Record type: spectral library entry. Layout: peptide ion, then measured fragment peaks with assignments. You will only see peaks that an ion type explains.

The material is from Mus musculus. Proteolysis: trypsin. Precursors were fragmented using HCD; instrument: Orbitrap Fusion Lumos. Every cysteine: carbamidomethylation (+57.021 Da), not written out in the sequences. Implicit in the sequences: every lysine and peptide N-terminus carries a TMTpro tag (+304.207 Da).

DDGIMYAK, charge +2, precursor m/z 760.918
136.076|10% "imm Y"
305.215|24% "cleaved tag"
420.242|37% "b1"
451.321|100% "y1"
522.357|81% "y2"
535.269|80% "b2"
592.290|46% "b3"
677.380|58% "a4"
685.422|80% "y3"
705.376|82% "b4"
816.463|61% "y4"
836.415|98% "b5"
971.481|18% "a6"
986.570|55% "y6"
999.480|65% "b6"
1070.515|33% "b7"
1101.593|19% "y7"
Conf.: 99%

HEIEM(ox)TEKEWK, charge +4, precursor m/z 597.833
102.055|10% "imm E"
110.071|9% "imm H"
221.640|14% "b1^2"
286.162|44% "b2^2"
305.215|25% "cleaved tag"
342.703|13% "b3^2"
407.225|25% "b4^2"
414.280|6% "a1"
442.274|29% "b1"
451.320|100% "y1"
480.743|18% "b5^2"
522.261|7% "b6-18^2"
562.353|8% "internal-EK"
571.318|48% "b2"
599.875|25% "y4^2"
637.399|26% "y2"
655.391|6% "y5-18^2"
664.397|13% "y5^2"
684.401|10% "b3"
714.922|14% "y6^2"
766.443|9% "y3"
792.439|6% "internal-TEKE"
813.444|9% "b4"
Conf.: 99%